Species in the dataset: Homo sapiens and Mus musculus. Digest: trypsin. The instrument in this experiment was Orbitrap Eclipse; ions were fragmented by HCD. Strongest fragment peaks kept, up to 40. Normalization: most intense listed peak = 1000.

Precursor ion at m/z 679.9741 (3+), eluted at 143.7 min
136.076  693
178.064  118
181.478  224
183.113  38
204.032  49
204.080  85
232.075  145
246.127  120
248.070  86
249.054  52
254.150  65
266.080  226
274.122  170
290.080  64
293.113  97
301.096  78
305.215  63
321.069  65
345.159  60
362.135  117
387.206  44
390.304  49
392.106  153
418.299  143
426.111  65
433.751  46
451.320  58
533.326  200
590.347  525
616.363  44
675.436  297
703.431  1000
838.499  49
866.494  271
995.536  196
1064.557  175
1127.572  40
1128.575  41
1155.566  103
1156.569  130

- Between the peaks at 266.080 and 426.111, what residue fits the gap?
  The spacing of 160.031 matches cysteine (C) with carbamidomethylation, whose residue mass is 160.031.

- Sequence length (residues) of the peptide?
  Peptide length = 14 residues.

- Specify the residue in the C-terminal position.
  Serine (S)

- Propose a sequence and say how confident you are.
  [+304.2071]-LDGLYEC[+57.0215]ILC[+57.0215]AC[+57.0215]C[+57.0215]S - 99%

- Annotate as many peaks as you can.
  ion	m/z
Imm-Y	136.076
internal C[+57.0215]A-28	204.080
internal C[+57.0215]A	232.075
internal C[+57.0215]I-28	246.127
y_2-18	248.070
y_2	266.080
internal C[+57.0215]I	274.122
internal EC[+57.0215]	290.080
internal YE	293.113
cleaved tag	305.215
internal C[+57.0215]C[+57.0215]	321.069
internal LC[+57.0215]A	345.159
internal C[+57.0215]IL	387.206
a_1	390.304
internal C[+57.0215]AC[+57.0215]	392.106
b_1	418.299
y_3	426.111
b_2	533.326
b_3	590.347
a_4	675.436
b_4	703.431
a_5	838.499
b_5	866.494
b_6	995.536
a_7	1127.572
a_7 M+1	1128.575
b_7	1155.566
b_7 M+1	1156.569

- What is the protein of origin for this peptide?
  Succinate dehydrogenase [ubiquinone] iron-sulfur subunit, mitochondrial (SDHB, P21912, Homo sapiens), residues 180 to 193; it is shared, with other genes numbering 1.